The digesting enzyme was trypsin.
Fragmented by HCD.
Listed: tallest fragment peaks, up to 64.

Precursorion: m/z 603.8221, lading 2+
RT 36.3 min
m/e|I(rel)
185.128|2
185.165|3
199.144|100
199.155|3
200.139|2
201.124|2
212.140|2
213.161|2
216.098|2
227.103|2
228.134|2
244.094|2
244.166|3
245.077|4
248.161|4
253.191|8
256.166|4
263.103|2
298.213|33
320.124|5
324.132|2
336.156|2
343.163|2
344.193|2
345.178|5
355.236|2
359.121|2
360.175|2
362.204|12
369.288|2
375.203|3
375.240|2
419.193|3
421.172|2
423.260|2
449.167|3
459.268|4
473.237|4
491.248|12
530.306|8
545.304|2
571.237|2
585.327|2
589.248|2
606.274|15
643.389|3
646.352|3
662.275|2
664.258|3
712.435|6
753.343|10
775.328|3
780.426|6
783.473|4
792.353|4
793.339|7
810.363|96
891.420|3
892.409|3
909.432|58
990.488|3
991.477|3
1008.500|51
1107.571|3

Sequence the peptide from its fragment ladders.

Taking the precursor at m/z 603.8221 with its charge of 2+, we get a neutral mass of 1205.630 Da.

Series: y; read from: C-terminus; start: water plus a proton (19.018):
y2 248.161: +229.143 = a gap that may be K + T (this step gives no order)
y3 362.204: +114.043 = N
y4 491.248: +129.044 = E
y5 606.274: +115.026 = D
y6 753.343: +147.069 = F
y7 810.363: +57.020 = G
y8 909.432: +99.069 = V
y9 1008.500: +99.068 = V
y10 1107.571: +99.071 = V
Last y -> MH+ (whole peptide): 99.07 = V

b ions: N-terminus first, starting mass one proton (1.007):
b2 199.144: +198.137 = perhaps V + V
b3 298.213: +99.069 = V

From these steps alone: VVVVGFDEN<gap 229.143>.

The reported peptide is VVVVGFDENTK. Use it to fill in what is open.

The gap of 229.143 is TK, calculated 229.143.
The whole peptide comes to 1205.629 Da, against 1205.630 measured.

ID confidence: firm
Fragment ions: y2 (248.161); y3 (362.204); y4 (491.248); y5 (606.274); y6 (753.343); y7 (810.363); y8 (909.432); y9 (1008.500); y10 (1107.571); b2 (199.144); b3 (298.213); y3-18 (344.193); y3-17 (345.178); y4-18 (473.237); y5-17 (589.248); y7-18 (792.353); y7-17 (793.339); y8-18 (891.420); y8-17 (892.409); y9-18 (990.488); y9-17 (991.477); NT internal (216.098); EN internal (244.094); DE internal (245.077); VVG internal (256.166); FD internal (263.103); GFD internal (320.124); VVVG internal (355.236); DEN internal (359.121); VGFD internal (419.193); GFDE internal (449.167)